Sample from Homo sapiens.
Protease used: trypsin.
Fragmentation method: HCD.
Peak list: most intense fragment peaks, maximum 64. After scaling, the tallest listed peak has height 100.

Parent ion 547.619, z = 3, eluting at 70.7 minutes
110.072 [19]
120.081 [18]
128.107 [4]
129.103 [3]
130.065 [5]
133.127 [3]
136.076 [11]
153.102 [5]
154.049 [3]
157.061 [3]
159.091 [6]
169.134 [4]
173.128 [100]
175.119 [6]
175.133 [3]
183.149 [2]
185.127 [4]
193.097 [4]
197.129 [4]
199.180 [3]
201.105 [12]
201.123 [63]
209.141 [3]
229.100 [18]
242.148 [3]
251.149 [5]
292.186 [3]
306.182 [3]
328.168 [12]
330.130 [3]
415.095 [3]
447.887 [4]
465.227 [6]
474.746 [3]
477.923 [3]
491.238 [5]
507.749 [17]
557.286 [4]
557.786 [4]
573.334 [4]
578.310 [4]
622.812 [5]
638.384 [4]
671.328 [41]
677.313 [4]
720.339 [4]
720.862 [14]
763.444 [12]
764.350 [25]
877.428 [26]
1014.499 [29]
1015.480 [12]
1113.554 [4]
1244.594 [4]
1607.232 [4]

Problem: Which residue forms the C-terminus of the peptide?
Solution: Arginine, symbol R.

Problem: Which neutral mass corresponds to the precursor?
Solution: Multiplying (m/z − 1.00728) by 3 gives a neutral mass of 1639.835 Da.

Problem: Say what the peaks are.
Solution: 175.119: y1, 491.238: y4, 677.313: y5, 764.350: y6, 877.428: y7, 1014.499: y8, 507.749: y8++, 1113.554: y9, 557.286: y9++, 1244.594: y10, 622.812: y10++, 671.328: y11++, 447.887: y11+++, 720.862: y12++, 201.123: b2, 173.128: a2, 169.134: int(VP-CO), 197.129: int(VP), 201.105: int(PM-CO), 229.100: int(PM), 251.149: int(HL), 328.168: int(VPM), 465.227: int(PMVH), 578.310: int(PMVHL), 110.072: immonium H, 159.091: immonium W, 557.786: y9++ 13C

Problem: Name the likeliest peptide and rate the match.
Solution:
* SIVPMVHLSWNMAR, firm, 99%